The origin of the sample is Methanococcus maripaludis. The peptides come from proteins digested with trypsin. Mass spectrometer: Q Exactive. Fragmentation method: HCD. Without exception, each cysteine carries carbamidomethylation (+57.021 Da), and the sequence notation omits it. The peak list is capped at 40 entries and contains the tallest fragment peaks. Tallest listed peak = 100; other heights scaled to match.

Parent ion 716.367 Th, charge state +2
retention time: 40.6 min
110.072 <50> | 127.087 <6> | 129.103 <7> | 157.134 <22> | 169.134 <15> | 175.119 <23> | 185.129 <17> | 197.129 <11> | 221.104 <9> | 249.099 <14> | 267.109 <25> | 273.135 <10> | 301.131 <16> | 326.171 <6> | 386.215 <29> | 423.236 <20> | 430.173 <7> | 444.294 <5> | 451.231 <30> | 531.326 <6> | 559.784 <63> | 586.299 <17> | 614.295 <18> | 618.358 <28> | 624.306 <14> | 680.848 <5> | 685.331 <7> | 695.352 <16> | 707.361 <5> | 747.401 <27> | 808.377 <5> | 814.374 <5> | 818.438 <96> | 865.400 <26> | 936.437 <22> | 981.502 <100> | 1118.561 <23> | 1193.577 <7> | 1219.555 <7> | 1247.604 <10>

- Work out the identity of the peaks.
  175.119: y1
444.294: y4
531.326: y5
618.358: y6
747.401: y7
818.438: y8
981.502: y9
1118.561: y10
559.784: y10²⁺
1247.604: y11
624.306: y11²⁺
680.848: y12²⁺
185.129: b2
451.231: b4
614.295: b5
685.331: b6
814.374: b7
157.134: a2
423.236: a4
586.299: a5
707.361: precursor-H2O²⁺
249.099: int EH-H2O
267.109: int EH
273.135: int HY-CO
301.131: int HY
430.173: int EHY
110.072: immonium H

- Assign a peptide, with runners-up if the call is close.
  ALEHYAESSGIVR 99%